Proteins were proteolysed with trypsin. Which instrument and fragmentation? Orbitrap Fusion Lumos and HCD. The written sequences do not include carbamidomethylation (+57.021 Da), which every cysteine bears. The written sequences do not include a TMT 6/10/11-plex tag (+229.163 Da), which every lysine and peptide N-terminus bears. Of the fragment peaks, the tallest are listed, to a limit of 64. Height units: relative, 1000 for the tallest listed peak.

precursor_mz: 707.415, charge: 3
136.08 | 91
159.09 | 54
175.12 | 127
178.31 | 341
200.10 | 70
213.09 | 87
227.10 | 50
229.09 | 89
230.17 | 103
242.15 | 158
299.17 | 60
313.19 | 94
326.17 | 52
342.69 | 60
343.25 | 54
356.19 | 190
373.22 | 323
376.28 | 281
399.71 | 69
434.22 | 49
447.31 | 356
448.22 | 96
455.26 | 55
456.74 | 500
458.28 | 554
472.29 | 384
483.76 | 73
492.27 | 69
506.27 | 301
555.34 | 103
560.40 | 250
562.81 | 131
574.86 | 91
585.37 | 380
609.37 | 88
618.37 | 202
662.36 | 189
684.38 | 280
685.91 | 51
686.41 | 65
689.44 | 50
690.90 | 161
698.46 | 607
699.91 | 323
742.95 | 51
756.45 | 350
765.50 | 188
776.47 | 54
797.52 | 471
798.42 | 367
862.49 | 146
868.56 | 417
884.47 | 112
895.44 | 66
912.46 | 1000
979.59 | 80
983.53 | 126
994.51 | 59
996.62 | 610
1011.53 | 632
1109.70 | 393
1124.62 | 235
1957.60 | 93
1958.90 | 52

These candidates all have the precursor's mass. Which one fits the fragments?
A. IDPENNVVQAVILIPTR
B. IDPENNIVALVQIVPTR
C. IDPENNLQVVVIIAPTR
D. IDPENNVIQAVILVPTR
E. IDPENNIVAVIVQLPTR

Option D.

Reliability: 99%
Peak annotations: 175.12 y1 | 200.10 int QA | 213.09 int DP | 227.10 int PE | 229.09 int NN | 230.17 tag ion | 242.15 int IQ | 299.17 int QAV | 313.19 int IQA | 343.25 b1 | 356.19 y3-17 | 373.22 y3 | 455.26 y4-17 | 458.28 b2 | 472.29 y4 | 555.34 b3 | 585.37 y5 | 684.38 b4 | 698.46 y6 | 797.52 y7 | 798.42 b5 | 868.56 y8 | 884.47 a6 | 895.44 b6-17 | 912.46 b6 | 979.59 y9-17 | 983.53 a7 | 994.51 b7-17 | 996.62 y9 | 1011.53 b7 | 1109.70 y10 | 1124.62 b8